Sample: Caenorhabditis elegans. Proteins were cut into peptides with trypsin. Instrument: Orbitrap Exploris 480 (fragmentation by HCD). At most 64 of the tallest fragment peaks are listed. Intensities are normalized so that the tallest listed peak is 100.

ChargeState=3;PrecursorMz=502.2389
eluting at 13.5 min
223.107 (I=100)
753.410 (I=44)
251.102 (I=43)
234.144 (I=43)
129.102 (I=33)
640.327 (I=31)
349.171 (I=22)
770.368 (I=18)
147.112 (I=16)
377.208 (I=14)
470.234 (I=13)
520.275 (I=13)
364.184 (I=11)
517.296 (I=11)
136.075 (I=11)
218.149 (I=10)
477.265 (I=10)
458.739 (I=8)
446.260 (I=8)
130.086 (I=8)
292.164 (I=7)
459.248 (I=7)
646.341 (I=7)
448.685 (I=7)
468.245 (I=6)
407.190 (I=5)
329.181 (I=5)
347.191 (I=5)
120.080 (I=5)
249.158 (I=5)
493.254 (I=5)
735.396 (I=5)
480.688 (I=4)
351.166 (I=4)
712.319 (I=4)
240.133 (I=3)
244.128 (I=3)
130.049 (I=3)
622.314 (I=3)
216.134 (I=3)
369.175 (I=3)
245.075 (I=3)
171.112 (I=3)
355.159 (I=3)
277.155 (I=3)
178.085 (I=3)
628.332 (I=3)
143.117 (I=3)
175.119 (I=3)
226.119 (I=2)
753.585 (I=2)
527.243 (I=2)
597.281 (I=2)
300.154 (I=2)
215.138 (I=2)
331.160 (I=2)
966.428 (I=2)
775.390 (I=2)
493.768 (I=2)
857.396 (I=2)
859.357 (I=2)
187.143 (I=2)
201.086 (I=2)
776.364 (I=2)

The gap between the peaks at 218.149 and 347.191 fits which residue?
Observed 129.042, residue mass 129.043, matched to glutamate (E).

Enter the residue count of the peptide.
Residue count: 13.

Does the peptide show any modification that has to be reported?
No, none.

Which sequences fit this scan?
EKEVEDEEAVEAK (prob. 99%)

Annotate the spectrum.
129.10 → y1-H2O
130.09 → y1-NH3
147.11 → y1
218.15 → y2
240.13 → b2-H2O
329.18 → y3-H2O
347.19 → y3
369.18 → b3-H2O
446.26 → y4
468.25 → b4-H2O
517.30 → y5
597.28 → b5-H2O
628.33 → y6-H2O
646.34 → y6
712.32 → b6-H2O
859.36 → b7

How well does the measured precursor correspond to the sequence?
The deviation from the calculated m/z of 502.2386 is +0.5 ppm.

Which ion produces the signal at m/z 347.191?
Ion y3 is the peak at m/z 347.191: the last 3 residues (EAK), charge 1+.

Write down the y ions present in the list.
y1, y2, y3, y4, y5 and y6.